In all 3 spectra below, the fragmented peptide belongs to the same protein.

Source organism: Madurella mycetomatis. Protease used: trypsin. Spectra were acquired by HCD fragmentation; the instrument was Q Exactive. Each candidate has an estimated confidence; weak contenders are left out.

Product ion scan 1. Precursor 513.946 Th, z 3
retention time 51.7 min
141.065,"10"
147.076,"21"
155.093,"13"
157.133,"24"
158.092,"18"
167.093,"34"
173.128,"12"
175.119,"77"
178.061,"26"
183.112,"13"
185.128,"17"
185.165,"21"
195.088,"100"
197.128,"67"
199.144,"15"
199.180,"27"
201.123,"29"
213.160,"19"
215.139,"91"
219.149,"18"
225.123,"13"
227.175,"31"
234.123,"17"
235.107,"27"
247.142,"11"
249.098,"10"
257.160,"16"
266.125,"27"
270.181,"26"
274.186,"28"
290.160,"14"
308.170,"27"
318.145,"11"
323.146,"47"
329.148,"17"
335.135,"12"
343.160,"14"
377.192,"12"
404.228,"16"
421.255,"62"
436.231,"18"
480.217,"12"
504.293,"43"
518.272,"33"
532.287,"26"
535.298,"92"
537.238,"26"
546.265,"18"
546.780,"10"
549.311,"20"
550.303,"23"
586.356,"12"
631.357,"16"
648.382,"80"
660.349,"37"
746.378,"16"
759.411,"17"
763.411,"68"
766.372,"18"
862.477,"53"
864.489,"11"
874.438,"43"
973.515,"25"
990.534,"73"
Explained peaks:
* 175.119 = y1
* 274.186 = y2
* 421.255 = y3
* 535.298 = y4
* 648.382 = y5
* 763.411 = y6
* 862.477 = y7
* 990.534 = y8
* 550.303 = b5
* 158.092 = y1-NH3
* 257.160 = y2-NH3
* 404.228 = y3-NH3
* 518.272 = y4-NH3
* 631.357 = y5-NH3
* 746.378 = y6-NH3
* 973.515 = y8-NH3
* 225.123 = b2-H2O
* 532.287 = b5-H2O
* 660.349 = b6-H2O
* 759.411 = b7-H2O
* 874.438 = b8-H2O
* 215.139 = a2
* 167.093 = int(GH-CO)
* 195.088 = int(GH)
* 199.180 = int(LL-CO)
* 219.149 = int(FV-CO)
* 227.175 = int(LL)
* 247.142 = int(FV)
* 266.125 = int(HQ)
* 308.170 = int(LGH)
* 323.146 = int(GHQ)
* 343.160 = int(QVD)
* 436.231 = int(LGHQ)
* 480.217 = int(HQVD)
Candidates, best first:
#1 ELLGHQVDLNFVR	very strong, 99%

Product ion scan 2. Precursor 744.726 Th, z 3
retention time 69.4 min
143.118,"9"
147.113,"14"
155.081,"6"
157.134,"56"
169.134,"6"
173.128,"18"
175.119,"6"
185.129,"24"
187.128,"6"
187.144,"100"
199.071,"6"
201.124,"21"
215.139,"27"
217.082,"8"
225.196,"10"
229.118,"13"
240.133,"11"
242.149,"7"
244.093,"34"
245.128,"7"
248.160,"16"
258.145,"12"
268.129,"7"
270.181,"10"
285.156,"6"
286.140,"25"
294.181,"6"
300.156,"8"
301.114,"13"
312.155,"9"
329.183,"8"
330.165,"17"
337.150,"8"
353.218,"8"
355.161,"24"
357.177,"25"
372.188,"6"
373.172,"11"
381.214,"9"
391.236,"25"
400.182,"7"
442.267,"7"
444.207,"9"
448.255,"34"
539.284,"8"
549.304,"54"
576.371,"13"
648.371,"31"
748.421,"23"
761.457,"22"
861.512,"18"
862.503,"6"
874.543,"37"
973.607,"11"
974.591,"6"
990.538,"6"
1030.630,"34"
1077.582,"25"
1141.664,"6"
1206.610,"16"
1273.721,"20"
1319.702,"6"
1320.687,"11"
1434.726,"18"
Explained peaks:
* 147.113 = y1
* 248.160 = y2
* 576.371 = y5
* 748.421 = y7
* 861.512 = y8
* 990.538 = y9
* 1077.582 = y10
* 1206.610 = y11
* 1319.702 = y12
* 1434.726 = y13
* 185.129 = b2
* 300.156 = b3
* 357.177 = b4
* 157.134 = a2
* 329.183 = a4
* 240.133 = int(GLS-H2O)
* 258.145 = int(GLS)
* 286.140 = int(LDG)
* 373.172 = int(DGLS)
* 442.267 = int(LSIQ)
* 444.207 = int(SIQD)
Candidates, best first:
#1 ALDGLSIQDLESEIGDKTVTK	very strong, 99%
Probably mixed in: TLDQGVLLVTGPFK, 2+, precursor 744.43. Ions: b2 215.139, y2 294.181, b3 330.165, y3 391.236, y4 448.255, y5 549.304, y6 648.371, y7 761.457, y8 874.543, y9 973.607, y10 1030.630, y12 1273.721

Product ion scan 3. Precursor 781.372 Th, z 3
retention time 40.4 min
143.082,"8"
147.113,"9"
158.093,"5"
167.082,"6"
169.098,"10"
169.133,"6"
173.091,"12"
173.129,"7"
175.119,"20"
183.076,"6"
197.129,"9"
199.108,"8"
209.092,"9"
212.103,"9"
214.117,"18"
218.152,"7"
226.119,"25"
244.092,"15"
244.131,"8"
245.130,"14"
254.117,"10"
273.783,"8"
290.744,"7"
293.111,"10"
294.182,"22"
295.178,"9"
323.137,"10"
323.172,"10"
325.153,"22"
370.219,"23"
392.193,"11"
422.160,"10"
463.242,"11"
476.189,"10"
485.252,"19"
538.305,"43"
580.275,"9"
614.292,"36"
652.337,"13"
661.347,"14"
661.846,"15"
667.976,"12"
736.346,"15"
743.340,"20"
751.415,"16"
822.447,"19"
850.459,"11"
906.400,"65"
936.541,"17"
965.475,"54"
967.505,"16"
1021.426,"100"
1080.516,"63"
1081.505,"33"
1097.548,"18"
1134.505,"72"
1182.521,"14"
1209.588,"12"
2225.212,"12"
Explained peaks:
* 175.119 = y1
* 485.252 = y3
* 614.292 = y4
* 743.340 = y5
* 906.400 = y6
* 1021.426 = y7
* 1134.505 = y8
* 214.117 = b2
* 370.219 = b3
* 850.459 = b9
* 965.475 = b10
* 1080.516 = b11
* 661.347 = b13²⁺
* 158.093 = y1-NH3
* 652.337 = b13-H2O²⁺
* 169.098 = int(PA)
* 226.119 = int(GPA)
* 244.131 = int(DK)
* 293.111 = int(YE)
* 323.172 = int(PGPA)
* 661.846 = b13²⁺+i
Candidates, best first:
#1 VNRPGPASADDKLDYEEYFR	very strong, 99%

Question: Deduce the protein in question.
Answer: Phenylalanine--tRNA ligase alpha subunit (MMYC01_207074, A0A175VVS0).

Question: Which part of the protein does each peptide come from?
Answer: ALDGLSIQDLESEIGDKTVTK (89-109), VNRPGPASADDKLDYEEYFR (286-305), ELLGHQVDLNFVR (490-502).

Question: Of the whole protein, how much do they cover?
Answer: 54/512 residues (11%).